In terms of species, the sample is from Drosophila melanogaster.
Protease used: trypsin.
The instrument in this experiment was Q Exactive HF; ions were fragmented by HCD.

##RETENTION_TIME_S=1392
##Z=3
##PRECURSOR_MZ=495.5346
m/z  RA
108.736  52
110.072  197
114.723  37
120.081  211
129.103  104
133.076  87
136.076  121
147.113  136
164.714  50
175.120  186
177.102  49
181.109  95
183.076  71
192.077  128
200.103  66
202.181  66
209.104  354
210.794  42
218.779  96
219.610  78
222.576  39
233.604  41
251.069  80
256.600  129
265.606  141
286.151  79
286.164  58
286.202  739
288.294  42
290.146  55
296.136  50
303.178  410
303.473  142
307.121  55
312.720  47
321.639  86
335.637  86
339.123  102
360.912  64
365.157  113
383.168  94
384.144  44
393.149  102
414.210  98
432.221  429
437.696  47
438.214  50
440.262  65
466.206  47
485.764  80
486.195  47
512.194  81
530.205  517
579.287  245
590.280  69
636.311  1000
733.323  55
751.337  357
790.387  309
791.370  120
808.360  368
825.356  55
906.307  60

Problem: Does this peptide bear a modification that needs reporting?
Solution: Yes: oxidation on M5 and oxidation on M6.

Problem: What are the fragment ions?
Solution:
175.120  y1
303.178  y2
432.221  y3
579.287  y4
290.146  y4^2+
636.311  y5
751.337  y6
808.360  y7
209.104  b2
296.136  b3
383.168  b4
530.205  b5
265.606  b5^2+
339.123  b6^2+
906.307  b9
286.151  y2-NH3
414.210  y3-H2O
733.323  y6-H2O
365.157  b4-H2O
466.206  b5-CH4SO
512.194  b5-H2O
256.600  b5-H2O^2+
181.109  a2
110.072  imm H
120.081  imm F

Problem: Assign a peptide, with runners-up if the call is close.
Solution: AHSSM[Oxidation]M[Oxidation]GDGFEQR (prob. 99%)

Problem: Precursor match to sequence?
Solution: The calculated m/z comes out at 495.5346, for an error of 0.0 ppm.